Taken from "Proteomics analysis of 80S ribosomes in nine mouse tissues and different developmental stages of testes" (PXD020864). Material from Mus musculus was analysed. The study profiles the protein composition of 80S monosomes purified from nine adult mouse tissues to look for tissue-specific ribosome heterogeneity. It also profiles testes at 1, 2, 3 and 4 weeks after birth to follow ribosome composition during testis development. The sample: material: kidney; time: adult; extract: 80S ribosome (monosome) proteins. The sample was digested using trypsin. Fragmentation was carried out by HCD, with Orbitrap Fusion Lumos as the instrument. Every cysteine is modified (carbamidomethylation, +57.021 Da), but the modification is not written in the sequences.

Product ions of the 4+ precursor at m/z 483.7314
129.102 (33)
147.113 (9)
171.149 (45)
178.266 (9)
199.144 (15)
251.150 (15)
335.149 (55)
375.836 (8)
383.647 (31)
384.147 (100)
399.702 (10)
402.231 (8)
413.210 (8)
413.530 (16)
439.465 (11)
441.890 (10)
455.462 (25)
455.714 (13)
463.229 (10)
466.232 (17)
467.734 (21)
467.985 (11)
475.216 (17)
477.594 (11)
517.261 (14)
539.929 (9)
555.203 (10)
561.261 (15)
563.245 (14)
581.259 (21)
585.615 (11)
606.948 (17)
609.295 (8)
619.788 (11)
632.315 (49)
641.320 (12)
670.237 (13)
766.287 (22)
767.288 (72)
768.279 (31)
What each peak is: y1 147.113, y4 466.232, y5 581.259, y15^3 561.261, y16^3 606.948, y16^4 455.462, b2 251.150, b11^2 619.788, b11^3 413.530, y1-H2O 129.102, y4-CH4SO 402.231, y5-CH4SO 517.261, y5-H2O 563.245, precursor-CH4SO^4 467.734, y16^4 isotope 455.714, precursor-CH4SO^4 isotope 467.985
Rank 1: LHERGDASKEDIDTAM[Oxidation]K, probability 0.90
Formula: C78H130N24O31S | Theoretical neutral mass: 1930.9055 Da | Mass error: -4.6 ppm | Bond coverage: 6 of 16 | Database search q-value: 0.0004 | From protein: Hydroxyacyl-coenzyme A dehydrogenase, mitochondrial (Hadh, Q61425) | Protein's organism: Mus musculus | Measured neutral mass: 1930.896 Da | Stretches of unproven order: E3-D11, T14-M16